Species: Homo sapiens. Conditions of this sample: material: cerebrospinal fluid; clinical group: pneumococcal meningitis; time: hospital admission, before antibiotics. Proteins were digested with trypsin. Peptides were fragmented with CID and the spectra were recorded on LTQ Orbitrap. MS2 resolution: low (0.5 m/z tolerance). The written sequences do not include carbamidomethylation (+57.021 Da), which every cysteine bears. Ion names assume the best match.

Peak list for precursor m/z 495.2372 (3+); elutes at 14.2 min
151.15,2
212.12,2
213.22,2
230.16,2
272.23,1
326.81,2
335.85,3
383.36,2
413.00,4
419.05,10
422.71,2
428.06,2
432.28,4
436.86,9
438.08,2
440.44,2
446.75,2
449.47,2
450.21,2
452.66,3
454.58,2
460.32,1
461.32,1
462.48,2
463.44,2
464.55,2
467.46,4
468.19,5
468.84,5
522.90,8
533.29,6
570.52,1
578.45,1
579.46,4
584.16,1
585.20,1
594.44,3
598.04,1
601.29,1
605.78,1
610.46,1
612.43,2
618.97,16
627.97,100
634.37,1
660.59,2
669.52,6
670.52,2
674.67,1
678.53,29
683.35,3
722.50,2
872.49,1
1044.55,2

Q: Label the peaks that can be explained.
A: 212.12 = b2-H2O, 230.16 = b2, 335.85 = y5^2, 419.05 = y11^3, 432.28 = y3, 436.86 = y7^2, 440.44 = b4, 452.66 = y12^3, 467.46 = b9-H2O^2, 522.90 = y9^2, 533.29 = y4, 579.46 = y10^2, 594.44 = b6-H2O, 612.43 = b6, 618.97 = y11-H2O^2, 627.97 = y11^2, 669.52 = y12-H2O^2, 678.53 = y12^2, 872.49 = y7, 1044.55 = y9

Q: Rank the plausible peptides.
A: KTPLGDTTHTCPR
Confidence: 99%
Could also be: none close

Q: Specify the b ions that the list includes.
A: b2, b4 and b6.

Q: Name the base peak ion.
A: m/z 627.97 represents y11^2, namely the last 11 residues (PLGDTTHTCPR), charge 2+.

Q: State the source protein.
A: Immunoglobulin heavy constant gamma 3 (IGHG3, P01860), residues 101 to 113.

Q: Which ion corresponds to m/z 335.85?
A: At m/z 335.85: y5^2, corresponding to the last 5 residues (HTCPR), charge 2+.